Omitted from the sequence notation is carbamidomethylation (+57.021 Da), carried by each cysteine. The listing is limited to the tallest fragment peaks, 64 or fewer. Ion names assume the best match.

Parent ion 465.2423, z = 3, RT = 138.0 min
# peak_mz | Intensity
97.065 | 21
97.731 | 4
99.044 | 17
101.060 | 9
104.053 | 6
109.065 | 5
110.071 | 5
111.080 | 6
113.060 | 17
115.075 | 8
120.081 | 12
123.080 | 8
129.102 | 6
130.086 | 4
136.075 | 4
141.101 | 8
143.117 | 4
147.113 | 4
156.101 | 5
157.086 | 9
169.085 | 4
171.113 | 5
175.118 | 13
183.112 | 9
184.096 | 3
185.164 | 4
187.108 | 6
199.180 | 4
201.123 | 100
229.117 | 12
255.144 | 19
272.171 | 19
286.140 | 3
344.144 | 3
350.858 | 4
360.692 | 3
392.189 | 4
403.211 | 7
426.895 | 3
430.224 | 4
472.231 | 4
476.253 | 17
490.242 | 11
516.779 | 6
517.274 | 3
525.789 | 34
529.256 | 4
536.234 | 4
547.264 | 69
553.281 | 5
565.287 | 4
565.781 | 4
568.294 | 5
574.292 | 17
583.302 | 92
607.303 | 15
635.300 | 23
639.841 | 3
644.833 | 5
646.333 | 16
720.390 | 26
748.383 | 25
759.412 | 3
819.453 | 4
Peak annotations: no ion series assigned
Sequences that fit: none found
Measured neutral mass: 1392.705 Da

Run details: The analysed material came from Mus musculus. Sample conditions: material: whole brain; genotype: microglia-specific Grb2 knockout (Cx3cr1-Cre Grb2 fl/fl); health: hydrocephalus. Proteins were proteolysed with trypsin. Fragmentation by HCD; spectra measured on Q Exactive Plus.